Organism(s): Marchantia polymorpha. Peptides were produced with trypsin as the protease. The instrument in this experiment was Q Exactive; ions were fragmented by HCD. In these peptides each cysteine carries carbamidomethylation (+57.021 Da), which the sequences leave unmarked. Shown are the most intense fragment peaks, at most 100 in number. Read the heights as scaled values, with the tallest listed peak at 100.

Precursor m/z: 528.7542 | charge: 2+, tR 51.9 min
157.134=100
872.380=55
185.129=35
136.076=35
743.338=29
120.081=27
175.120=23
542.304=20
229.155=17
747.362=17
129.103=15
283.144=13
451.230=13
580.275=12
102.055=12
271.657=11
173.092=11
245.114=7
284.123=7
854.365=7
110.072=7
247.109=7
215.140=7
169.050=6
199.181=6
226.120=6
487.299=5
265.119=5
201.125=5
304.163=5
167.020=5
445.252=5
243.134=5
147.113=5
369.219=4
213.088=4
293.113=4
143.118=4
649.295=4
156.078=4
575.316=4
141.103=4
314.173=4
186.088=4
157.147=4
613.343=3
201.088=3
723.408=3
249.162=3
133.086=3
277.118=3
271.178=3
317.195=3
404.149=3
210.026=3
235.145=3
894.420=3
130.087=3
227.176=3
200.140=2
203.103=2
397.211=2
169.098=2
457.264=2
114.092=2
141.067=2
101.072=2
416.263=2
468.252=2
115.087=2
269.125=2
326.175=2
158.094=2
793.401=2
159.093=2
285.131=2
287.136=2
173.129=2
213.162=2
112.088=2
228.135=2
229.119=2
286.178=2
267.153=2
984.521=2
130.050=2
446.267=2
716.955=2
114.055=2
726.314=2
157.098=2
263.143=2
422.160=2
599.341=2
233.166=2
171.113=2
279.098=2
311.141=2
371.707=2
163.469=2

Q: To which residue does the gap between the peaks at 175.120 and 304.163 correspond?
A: The two peaks differ by 129.043; this matches glutamate (E), residue mass 129.043.

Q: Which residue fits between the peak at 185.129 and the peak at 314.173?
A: Gap: 129.044 | Match: glutamate (E) | Residue mass: 129.043

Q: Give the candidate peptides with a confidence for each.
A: AIEYEFER
Confidence: high

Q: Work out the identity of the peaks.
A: Imm-E (102.06), Imm-R-NH3 (112.09), Imm-F (120.08), Imm-Y (136.08), a(2) (157.13), y(1)-NH3 (158.09), y(1) (175.12), b(2) (185.13), int IE-CO (215.14), int IE (243.13), int EY-CO (265.12), int EF (277.12), a(3) (286.18), y(2)-NH3 (287.14), int EY (293.11), y(2) (304.16), b(3) (314.17), int EYE-H2O (404.15), int EYE (422.16), y(3) (451.23), y(4) (580.28), y(5)-NH3 (726.31), y(5) (743.34), y(6)-H2O (854.37), y(6) (872.38)

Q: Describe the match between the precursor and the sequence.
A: Expected m/z 528.7535; deviation +1.4 ppm.